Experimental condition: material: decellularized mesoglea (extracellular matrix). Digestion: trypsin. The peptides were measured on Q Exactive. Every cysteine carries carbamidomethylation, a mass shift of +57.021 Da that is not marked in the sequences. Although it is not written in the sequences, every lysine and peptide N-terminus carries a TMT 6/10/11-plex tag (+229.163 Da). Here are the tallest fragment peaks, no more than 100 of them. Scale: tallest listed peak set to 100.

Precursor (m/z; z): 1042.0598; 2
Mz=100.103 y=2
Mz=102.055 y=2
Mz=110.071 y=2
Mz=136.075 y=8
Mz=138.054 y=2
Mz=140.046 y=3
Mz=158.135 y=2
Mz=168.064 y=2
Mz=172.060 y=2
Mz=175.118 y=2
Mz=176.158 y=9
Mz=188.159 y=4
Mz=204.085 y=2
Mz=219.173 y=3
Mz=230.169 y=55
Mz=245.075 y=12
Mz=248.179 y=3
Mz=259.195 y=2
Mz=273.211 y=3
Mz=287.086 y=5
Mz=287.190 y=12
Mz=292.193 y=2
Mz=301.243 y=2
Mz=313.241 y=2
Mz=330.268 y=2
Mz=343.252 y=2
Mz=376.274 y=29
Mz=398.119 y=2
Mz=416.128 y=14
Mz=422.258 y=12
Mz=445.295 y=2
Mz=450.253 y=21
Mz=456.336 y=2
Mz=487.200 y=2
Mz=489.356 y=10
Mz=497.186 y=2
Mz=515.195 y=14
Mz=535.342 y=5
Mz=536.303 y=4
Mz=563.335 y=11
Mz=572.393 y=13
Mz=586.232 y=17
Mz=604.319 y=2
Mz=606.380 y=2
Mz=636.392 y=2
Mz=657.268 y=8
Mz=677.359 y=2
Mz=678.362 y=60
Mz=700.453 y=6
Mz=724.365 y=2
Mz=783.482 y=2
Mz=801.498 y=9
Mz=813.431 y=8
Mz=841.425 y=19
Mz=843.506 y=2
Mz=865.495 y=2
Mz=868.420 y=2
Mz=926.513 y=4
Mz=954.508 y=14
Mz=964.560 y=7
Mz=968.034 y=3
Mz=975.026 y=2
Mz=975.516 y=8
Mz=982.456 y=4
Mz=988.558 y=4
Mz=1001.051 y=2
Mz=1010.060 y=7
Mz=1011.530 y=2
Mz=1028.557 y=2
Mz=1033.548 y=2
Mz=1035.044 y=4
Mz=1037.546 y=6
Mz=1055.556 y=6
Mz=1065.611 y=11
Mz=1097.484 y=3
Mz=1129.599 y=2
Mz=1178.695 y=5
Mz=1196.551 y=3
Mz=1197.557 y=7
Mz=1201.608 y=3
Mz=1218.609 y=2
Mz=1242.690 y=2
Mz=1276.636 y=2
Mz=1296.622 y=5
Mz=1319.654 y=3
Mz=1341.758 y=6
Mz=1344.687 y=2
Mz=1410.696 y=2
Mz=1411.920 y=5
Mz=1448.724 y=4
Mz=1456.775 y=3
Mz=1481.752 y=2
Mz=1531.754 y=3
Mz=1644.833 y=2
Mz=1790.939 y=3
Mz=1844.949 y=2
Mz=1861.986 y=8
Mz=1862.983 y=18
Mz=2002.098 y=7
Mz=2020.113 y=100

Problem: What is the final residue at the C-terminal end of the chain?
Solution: Lysine, i.e. K.

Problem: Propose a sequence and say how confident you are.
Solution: GYIDYITYTQM[Oxidation]LK
P(correct): 99%

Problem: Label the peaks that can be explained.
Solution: 678.362 [b4], 230.169 [tag ion], 376.274 [y1], 450.253 [b2], 841.425 [b5], 954.508 [b6], 572.393 [y3-CH4SO], 287.190 [b1], 422.258 [a2], 1065.611 [y7-CH4SO], 563.335 [b3], 489.356 [y2], 801.498 [y5-CH4SO], 813.431 [a5], 136.075 [imm. Y], 1010.060 [parent-CH4SO^2], 964.560 [y6-CH4SO], 700.453 [y4-CH4SO], 1055.556 [b7], 1037.546 [b7-H2O], 1341.758 [y9-CH4SO], 535.342 [a3], 1178.695 [y8-CH4SO], 926.513 [a6], 1456.775 [y10-CH4SO], 1319.654 [b9], 1028.557 [y6], 1218.609 [b8], 865.495 [y5], 259.195 [a1], 1129.599 [y7], 1242.690 [y8], 1011.530 [y6-NH3], 1033.548 [parent-NH3^2], 636.392 [y3]

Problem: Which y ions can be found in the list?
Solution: y1, y2, y3, y5, y6, y7 and y8.

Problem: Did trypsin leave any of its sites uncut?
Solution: Missed sites: 0.

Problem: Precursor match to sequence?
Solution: Computed m/z 1042.0629, giving -3.0 ppm error.

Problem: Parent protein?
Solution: EF-hand domain-containing protein (NEMVEDRAFT_v1g163008, A7RUX1), residues 152 to 164.